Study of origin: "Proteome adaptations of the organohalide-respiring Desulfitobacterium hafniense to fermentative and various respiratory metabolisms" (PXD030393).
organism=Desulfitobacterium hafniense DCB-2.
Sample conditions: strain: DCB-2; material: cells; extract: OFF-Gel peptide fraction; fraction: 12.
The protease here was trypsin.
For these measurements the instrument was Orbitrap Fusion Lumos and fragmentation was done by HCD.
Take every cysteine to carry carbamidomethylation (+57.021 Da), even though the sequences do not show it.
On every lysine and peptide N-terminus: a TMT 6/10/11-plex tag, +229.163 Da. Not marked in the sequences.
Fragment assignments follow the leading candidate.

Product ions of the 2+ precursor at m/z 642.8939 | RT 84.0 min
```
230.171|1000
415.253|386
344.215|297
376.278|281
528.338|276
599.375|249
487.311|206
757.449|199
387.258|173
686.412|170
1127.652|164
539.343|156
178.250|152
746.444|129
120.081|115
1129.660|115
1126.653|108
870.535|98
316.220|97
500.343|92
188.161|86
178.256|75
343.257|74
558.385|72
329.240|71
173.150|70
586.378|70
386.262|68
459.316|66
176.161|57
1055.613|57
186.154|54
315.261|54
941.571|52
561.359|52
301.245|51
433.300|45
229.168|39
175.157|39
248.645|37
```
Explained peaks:
- y1+ +K, 376.28
- y2+ +Y, 539.34
- y3+ +F, 686.41
- y4+ +A, 757.45
- y5+ +I, 870.54
- y6+ +A, 941.57
- b1+ +N, 344.22
- b2+ +A, 415.25
- b3+ +I, 528.34
- b4+ +A, 599.38
- b5+ +F, 746.44
- a1+, 316.22
- a2+, 387.26
- a3+, 500.34
- imm. F, 120.08
- intact tag, 230.17
Hits:
1) NAIAFYK	confident, 99%
Modifications: only the fixed ones; Elemental formula: C56[13C]8H99N11[15N]2O14; Intensity explained: 67%; Bonds covered: 6 of 6; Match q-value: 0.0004; Organism: Desulfitobacterium hafniense